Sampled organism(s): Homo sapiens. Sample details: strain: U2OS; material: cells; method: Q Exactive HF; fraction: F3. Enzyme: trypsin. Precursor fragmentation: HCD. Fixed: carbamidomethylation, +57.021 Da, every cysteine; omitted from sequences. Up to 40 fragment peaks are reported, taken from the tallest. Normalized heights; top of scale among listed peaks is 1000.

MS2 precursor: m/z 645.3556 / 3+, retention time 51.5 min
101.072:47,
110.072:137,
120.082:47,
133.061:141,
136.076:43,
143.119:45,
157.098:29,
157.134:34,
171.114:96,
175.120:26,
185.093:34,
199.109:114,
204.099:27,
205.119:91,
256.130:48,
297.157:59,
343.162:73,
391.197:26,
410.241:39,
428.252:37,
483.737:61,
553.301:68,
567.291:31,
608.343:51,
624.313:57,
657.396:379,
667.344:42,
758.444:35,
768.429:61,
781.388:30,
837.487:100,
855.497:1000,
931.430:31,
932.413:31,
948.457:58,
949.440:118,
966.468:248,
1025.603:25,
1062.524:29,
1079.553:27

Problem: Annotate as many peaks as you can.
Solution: y8 = 855.497, y6 = 657.396, b10 = 966.468, b10-NH3 = 949.440, PT internal = 199.109, y8-H2O = 837.487, GI internal = 171.114, b4 = 343.162, b6 = 553.301, PAQ internal = 297.157, b10-H2O = 948.457, PLNNQG internal = 624.313, PTPAQL internal = 608.343, b3 = 256.130, imm Q = 101.072, GI-CO internal = 143.119, b7 = 667.344, PAQL internal = 410.241, y8²⁺ = 428.252, y7 = 758.444, b2 = 185.093, PLNNQ internal = 567.291, b8 = 781.388, a2 = 157.098, b11-NH3 = 1062.524, b11 = 1079.553, y10 = 1025.603

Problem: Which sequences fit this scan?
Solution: SPASPLNNQGIPTPAQLTK
Match probability: 0.99

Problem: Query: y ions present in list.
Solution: y6, y7, y8 and y10.

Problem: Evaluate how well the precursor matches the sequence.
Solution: The calculated m/z is 645.3496, so the error is +9.3 ppm.